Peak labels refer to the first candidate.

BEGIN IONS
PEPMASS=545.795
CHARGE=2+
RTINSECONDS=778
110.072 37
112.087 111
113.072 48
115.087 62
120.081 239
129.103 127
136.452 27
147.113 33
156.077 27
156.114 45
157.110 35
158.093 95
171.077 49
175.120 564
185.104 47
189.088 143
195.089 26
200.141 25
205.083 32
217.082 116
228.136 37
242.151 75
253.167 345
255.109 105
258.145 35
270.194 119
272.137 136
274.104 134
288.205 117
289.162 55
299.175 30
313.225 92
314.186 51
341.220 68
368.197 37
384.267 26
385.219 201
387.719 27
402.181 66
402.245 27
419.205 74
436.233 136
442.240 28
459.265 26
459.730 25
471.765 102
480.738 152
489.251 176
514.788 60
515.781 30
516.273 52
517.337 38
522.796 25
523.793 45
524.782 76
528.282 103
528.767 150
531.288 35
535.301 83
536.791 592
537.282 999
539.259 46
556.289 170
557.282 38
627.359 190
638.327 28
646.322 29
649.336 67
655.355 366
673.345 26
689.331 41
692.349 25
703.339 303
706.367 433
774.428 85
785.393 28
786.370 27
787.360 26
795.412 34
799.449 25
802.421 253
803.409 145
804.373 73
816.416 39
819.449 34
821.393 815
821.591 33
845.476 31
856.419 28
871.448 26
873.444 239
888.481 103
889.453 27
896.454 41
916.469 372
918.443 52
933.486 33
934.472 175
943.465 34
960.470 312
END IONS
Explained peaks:
- 175.120: y(1)
- 289.162: y(2)
- 436.233: y(3)
- 535.301: y(4)
- 706.367: y(6)
- 821.393: y(7)
- 489.251: y(8)++
- 270.194: b(2)
- 385.219: b(3)
- 442.240: b(4)
- 556.289: b(5)
- 655.355: b(6)
- 802.421: b(7)
- 916.469: b(8)
- 157.110: y(1)-H2O
- 158.093: y(1)-NH3
- 272.137: y(2)-NH3
- 419.205: y(3)-NH3
- 804.373: y(7)-NH3
- 960.470: y(8)-NH3
- 480.738: y(8)-NH3++
- 253.167: b(2)-NH3
- 368.197: b(3)-NH3
- 539.259: b(5)-NH3
- 638.327: b(6)-NH3
- 785.393: b(7)-NH3
- 627.359: a(6)
- 774.428: a(7)
- 536.791: p-H2O++
- 537.282: p-NH3++
- 112.087: imm R-NH3
- 120.081: imm F
Peptide candidates: {"IRDGNVFNR": "99%"}
Calculated monoisotopic mass: 1089.5679 Da; Matched intensity: 64%; Cleavages seen: 8 of 8; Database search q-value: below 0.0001; Protein: Cell division protein FtsA (ftsA, Q728V2); Protein positions: 387-395; Order not fixed by the main ion series: none

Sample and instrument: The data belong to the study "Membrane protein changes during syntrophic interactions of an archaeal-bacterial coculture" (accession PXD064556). The study covers Nitratidesulfovibrio vulgaris str. Hildenborough and Methanococcus maripaludis S2. Proteins were cut into peptides with trypsin. MS/MS on Orbitrap Exploris 480, fragmentation by HCD.